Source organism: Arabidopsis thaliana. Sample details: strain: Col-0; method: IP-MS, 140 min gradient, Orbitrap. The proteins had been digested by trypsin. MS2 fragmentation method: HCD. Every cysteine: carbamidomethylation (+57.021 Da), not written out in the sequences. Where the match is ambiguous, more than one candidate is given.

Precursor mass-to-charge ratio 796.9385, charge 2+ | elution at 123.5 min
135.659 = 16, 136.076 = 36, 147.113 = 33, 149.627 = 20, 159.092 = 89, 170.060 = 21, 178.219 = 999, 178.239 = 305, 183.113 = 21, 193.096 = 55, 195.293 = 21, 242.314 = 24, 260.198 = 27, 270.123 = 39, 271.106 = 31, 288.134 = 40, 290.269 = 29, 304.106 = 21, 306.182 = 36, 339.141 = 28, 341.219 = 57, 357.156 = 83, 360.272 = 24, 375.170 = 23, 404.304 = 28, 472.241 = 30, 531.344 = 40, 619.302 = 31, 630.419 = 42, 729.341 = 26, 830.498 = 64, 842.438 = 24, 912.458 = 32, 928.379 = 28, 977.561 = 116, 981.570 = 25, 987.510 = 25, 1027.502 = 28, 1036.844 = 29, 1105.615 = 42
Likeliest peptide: WTSLQFAEVTAVLK
Estimated probability: 0.99
Not ruled out: none in contention
PTMs: none; Molecular formula: C75H117N17O21; Error: +0.9 ppm; Intensity explained: 24%; Backbone bonds with an ion: 9 of 13; Neutral mass: 1591.862 Da; Stretches of unproven order: W1-T2, A7-E8, T10-V12
Ions assigned: 147.113 y1; 159.092 imm W; 260.198 y2; 270.123 b2-18; 288.134 b2; 357.156 b3-18; 375.170 b3; 531.344 y5; 630.419 y6; 830.498 y8; 977.561 y9; 1105.615 y10